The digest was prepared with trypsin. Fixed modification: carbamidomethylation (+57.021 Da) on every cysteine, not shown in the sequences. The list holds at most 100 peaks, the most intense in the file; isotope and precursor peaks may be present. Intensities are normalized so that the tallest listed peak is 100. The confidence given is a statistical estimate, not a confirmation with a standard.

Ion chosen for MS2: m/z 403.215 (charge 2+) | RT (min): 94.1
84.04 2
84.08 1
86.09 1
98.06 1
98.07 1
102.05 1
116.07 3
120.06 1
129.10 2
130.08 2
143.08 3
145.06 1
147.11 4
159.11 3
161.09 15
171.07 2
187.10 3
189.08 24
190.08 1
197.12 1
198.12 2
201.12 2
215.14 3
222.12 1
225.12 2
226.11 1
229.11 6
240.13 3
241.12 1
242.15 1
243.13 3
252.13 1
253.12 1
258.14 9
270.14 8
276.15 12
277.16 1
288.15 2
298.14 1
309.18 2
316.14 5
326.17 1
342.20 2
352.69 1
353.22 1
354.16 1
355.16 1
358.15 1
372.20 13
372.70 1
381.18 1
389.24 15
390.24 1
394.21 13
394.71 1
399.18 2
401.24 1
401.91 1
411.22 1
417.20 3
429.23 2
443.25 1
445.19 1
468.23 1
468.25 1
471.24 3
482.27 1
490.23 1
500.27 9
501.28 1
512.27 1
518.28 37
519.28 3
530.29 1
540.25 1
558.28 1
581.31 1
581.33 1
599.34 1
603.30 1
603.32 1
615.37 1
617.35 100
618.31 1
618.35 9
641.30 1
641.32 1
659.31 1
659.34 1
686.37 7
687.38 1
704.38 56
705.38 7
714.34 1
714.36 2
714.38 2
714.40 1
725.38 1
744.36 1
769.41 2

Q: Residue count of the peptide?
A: 7 residues in total.

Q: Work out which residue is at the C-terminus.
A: That is lysine (K).

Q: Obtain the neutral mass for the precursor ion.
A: Multiplying (m/z − 1.00728) by 2 gives a neutral mass of 804.415 Da.

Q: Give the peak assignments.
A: 617.35 y5 | 704.38 y6 | 518.28 y4 | 189.08 b2 | 389.24 y3 | 161.09 a2 | 394.21 p-H2O++ | 276.15 y2 | 258.14 y2-H2O | 618.35 y5 isotope | 500.27 y4-H2O | 270.14 b3-H2O | 705.38 y6 isotope | 686.37 y6-H2O | 147.11 y1 | 243.13 int(EI) | 417.20 b4 | 215.14 int(EI-CO) | 187.10 int(SV) | 519.28 y4 isotope | 471.24 int(VEIE) | 342.20 int(VEI) | 129.10 y1-H2O | 309.18 y5++ | 225.12 int(EI-H2O) | 84.04 immonium E-H2O | 171.07 b2-H2O | 399.18 b4-H2O | 130.08 y1-NH3 | 429.23 int(SVEI) | 288.15 b3 | 352.69 y6++ | 394.71 p-H2O++ isotope | 530.29 b5 | 512.27 b5-H2O | 390.24 y3 isotope | 599.34 y5-H2O | 659.31 b6 | 641.30 b6-H2O | 86.09 immonium L/I | 277.16 y2 isotope | 190.08 b2 isotope

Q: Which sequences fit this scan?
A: TSVEIEK (confidence 99%)